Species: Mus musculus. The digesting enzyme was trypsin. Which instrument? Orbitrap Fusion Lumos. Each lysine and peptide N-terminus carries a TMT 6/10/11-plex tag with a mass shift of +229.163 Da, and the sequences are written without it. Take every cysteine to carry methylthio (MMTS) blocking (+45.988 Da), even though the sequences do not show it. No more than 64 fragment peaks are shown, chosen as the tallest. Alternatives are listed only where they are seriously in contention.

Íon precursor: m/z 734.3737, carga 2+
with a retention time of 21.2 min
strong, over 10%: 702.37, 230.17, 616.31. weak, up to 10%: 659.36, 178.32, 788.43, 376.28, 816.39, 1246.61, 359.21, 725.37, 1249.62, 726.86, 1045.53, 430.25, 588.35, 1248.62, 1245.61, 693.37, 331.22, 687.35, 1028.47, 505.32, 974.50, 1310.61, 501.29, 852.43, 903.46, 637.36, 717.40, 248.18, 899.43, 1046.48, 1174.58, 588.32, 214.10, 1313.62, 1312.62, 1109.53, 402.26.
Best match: Q[+0.9840]AADAEM[+15.9949]EK, probability 0.99
PTMs: deamidation on Q1 and oxidation on M7 | Chemical formula: C55[13C]8H104N12[15N]2O23S | Mass error: -0.0 ppm | Explained intensity: 83% | Protein match: Plectin (Plec, Q9QXS1) | Species: Mus musculus
Ion assignments:
376.28 y1 +K
505.32 y2 +E
852.43 y5 +AEM[+15.9949]
1109.53 y8 +AAD
359.21 b1 +Q[+0.9840]
430.25 b2 +A
501.29 b3 +A
616.31 b4 +D
687.35 b5 +A
816.39 b6 +E
588.35 y3-CH4SO
717.40 y4-CH4SO
788.43 y5-CH4SO
903.46 y6-CH4SO
974.50 y7-CH4SO
1045.53 y8-CH4SO
899.43 b7-CH4SO
1028.47 b8-CH4SO
331.22 a1
402.26 a2
588.32 a4
659.36 a5
702.37 prec-CH4SO²⁺
725.37 prec-H2O²⁺
230.17 cleaved tag